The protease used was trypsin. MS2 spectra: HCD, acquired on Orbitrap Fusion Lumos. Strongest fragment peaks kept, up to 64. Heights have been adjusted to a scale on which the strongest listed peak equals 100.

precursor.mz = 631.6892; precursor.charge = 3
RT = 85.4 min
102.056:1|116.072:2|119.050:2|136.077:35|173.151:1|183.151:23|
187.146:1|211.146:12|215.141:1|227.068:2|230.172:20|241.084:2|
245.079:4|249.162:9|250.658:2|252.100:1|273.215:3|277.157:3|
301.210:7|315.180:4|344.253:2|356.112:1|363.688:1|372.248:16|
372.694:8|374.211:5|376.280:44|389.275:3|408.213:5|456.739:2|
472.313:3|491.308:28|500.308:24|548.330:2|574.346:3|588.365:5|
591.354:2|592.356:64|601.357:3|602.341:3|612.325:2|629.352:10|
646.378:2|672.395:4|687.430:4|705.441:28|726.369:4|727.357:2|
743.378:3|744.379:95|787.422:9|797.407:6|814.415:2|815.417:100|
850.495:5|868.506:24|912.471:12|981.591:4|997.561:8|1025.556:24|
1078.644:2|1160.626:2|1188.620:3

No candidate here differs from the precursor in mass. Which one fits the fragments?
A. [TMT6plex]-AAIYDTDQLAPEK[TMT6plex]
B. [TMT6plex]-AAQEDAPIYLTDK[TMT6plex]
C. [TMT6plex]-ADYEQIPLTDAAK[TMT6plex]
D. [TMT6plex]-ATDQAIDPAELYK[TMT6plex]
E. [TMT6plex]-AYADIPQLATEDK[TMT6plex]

B
b and y ion matches: 3 for A, 16 for B, 2 for C, 2 for D and 3 for E.

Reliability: confident
Assignments: y1 (376.280); y2 (491.308); y3 (592.356); y4 (705.441); y5 (868.506); y6 (981.591); y7 (1078.644); b1 (301.210); b2 (372.248); b3 (500.308); b4 (629.352); b5 (744.379); b6 (815.417); b7 (912.471); b8 (1025.556); b9 (1188.620); y3-18 (574.346); y4-18 (687.430); y5-18 (850.495); b4-17 (612.325); b5-18 (726.369); b5-17 (727.357); b6-18 (797.407); a1 (273.215); a2 (344.253); a3 (472.313); a4 (601.357); a6 (787.422); a8 (997.561); a9 (1160.626); internal PI-28 (183.151); internal LT-28 (187.146); internal PI (211.146); internal LT (215.141); internal ED-18 (227.068); internal ED (245.079); internal IY-28 (249.162); internal IY (277.157); internal PIY (374.211); E immonium (102.056); Y immonium (136.077); intact tag (230.172)